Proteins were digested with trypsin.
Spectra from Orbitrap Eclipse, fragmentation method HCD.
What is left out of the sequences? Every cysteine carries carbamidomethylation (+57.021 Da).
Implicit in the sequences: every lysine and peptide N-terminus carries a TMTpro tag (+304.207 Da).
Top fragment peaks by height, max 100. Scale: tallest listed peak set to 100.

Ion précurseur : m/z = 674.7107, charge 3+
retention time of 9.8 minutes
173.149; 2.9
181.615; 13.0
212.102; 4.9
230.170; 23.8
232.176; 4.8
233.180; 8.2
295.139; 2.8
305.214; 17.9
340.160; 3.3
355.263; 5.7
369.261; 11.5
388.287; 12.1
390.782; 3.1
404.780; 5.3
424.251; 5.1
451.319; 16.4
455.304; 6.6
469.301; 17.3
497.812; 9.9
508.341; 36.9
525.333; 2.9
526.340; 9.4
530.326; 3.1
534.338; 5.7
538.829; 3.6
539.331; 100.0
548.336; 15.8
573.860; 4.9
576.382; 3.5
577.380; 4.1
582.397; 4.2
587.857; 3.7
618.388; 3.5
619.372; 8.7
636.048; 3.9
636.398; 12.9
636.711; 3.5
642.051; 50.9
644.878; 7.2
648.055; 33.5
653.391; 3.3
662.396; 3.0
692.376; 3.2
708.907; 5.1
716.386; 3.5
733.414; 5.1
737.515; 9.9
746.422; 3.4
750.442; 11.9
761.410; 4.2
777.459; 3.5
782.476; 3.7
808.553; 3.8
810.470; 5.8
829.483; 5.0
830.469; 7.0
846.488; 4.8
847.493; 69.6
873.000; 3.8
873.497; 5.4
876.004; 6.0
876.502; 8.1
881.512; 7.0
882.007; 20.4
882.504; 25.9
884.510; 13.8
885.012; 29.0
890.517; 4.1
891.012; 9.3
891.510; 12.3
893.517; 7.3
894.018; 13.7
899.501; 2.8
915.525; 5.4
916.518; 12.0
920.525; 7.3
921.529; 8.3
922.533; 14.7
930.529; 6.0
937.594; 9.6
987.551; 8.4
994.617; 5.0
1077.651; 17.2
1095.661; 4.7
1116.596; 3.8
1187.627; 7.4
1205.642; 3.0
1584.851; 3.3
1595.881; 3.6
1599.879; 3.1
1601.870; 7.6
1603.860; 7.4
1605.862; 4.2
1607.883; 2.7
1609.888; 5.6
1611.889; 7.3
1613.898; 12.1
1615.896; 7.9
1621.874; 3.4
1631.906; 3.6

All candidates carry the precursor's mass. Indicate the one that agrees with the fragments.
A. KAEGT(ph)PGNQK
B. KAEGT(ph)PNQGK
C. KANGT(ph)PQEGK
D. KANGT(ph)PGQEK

Option: B; peptide: KAEGT(ph)PNQGK.

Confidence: secure, 99%
Marked peaks: 212.102 internal PN, 305.214 tag ion, 340.160 internal PNQ, 369.261 b1²⁺, 404.780 b2²⁺, 424.251 y5²⁺, 451.319 y1, 469.301 b3²⁺, 497.812 b4²⁺, 508.341 y2, 539.331 b5-H3PO4²⁺, 587.857 b6-H3PO4²⁺, 618.388 y3-H2O, 619.372 y3-NH3, 636.398 y3, 642.051 precursor-H3PO4³⁺, 644.878 b7-H3PO4²⁺, 708.907 b8-H3PO4²⁺, 733.414 y4-NH3, 737.515 b1, 750.442 y4, 808.553 b2, 830.469 y5-NH3, 847.493 y5, 930.529 y6-H3PO4, 937.594 b3, 987.551 y7-H3PO4, 994.617 b4, 1077.651 b5-H3PO4, 1116.596 y8-H3PO4, 1187.627 y9-H3PO4